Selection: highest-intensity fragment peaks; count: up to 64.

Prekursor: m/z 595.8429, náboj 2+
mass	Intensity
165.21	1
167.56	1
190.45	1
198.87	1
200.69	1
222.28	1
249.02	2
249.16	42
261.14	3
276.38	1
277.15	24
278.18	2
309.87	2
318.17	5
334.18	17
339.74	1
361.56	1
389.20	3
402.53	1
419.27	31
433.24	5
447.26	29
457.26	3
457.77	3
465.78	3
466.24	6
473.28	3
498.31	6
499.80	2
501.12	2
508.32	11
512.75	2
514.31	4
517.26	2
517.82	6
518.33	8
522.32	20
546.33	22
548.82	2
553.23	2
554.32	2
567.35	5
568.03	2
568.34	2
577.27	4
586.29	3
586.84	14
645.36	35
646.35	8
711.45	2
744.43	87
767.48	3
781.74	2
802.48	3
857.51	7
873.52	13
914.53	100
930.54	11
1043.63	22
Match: YIGIVKQAGLE, secure, 99%
Modifications: none; Calculated monoisotopic mass: 1189.6707 Da; Bond coverage: 10 of 10; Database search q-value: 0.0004; Protein match: Heterogeneous nuclear ribonucleoprotein F (HNRNPF, P52597); Position in protein: 219-229; Order not shown by the fragments: none
Explained peaks: 914.53 = y_9 | 744.43 = y_7 | 249.16 = a_2 | 645.36 = y_6 | 419.27 = a_4 | 447.26 = b_4 | 277.15 = b_2 | 1043.63 = b_10 | 546.33 = b_5 | 522.32 = b_10^2 | 334.18 = b_3 | 586.84 = precursor-18^2 | 873.52 = b_8 | 930.54 = b_9 | 518.33 = a_5 | 857.51 = y_8 | 318.17 = y_3 | 514.31 = y_10^2 | 802.48 = b_7 | 457.77 = y_9^2 | 457.26 = b_9-17^2 | 389.20 = y_4 | 465.78 = b_9^2 | 261.14 = y_2 | 517.26 = y_5

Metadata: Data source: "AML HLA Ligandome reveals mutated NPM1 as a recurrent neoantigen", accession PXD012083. Derived from Homo sapiens. Sample conditions: material: peripheral blood mononuclear cells; clinical group: acute myeloid leukemia; extract: HLA-bound peptides (immunoprecipitation). Take into account that no protease digestion was applied to these peptides. Fragmentation type: CID.